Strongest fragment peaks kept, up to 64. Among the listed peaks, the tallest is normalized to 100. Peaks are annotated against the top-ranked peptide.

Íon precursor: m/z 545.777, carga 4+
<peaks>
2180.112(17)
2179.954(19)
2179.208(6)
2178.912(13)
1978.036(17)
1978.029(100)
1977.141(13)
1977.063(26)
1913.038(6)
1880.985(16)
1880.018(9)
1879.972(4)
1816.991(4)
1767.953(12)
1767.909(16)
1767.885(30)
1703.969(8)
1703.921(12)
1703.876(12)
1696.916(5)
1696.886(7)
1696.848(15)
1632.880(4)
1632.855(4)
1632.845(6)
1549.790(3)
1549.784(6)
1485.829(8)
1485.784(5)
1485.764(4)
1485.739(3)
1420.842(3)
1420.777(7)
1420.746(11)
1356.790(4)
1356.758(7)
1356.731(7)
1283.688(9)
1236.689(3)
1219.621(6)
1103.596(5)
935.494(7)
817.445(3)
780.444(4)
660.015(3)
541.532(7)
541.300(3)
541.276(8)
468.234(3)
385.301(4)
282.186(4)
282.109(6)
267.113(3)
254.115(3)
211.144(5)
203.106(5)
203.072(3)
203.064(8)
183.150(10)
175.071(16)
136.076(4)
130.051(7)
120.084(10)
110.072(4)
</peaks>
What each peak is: {"110.072": "imm(H)", "175.071": "a2", "183.150": "internal-PL-CO", "203.064": "b2", "203.106": "y2", "211.144": "internal-PL", "282.109": "b3-H2O", "541.276": "prec-H2O^4", "541.532": "prec-NH3^4", "660.015": "b18^3", "780.444": "y8", "1283.688": "y12", "1356.758": "y13-CH4SO", "1420.746": "y13", "1485.784": "y14-CH4SO", "1549.790": "y14", "1632.855": "y15-CH4SO", "1696.848": "y15", "1767.885": "y16", "1816.991": "y17-CH4SO", "1880.985": "y17", "1978.029": "b18", "1978.036": "y18"}
Leading candidate: DSPLAFEHVM(+15.99)TRGVRPPAPS (confidence 90%)
Modifications: oxidation on M10
Matched intensity: 49%
Bonds covered: 9 of 19
Source protein: Sortilin-related receptor (SORL1, Q92673)
Protein positions: 1828-1847
Taxon: Homo sapiens
Order not fixed by the main ion series: D1-S2, V9-R12, G13-A18, P19-S20

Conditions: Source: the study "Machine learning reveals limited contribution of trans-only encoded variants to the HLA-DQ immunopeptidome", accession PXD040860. Organism: Homo sapiens. Digestion: none; peptides measured without protease treatment. MS used: TripleTOF 5600.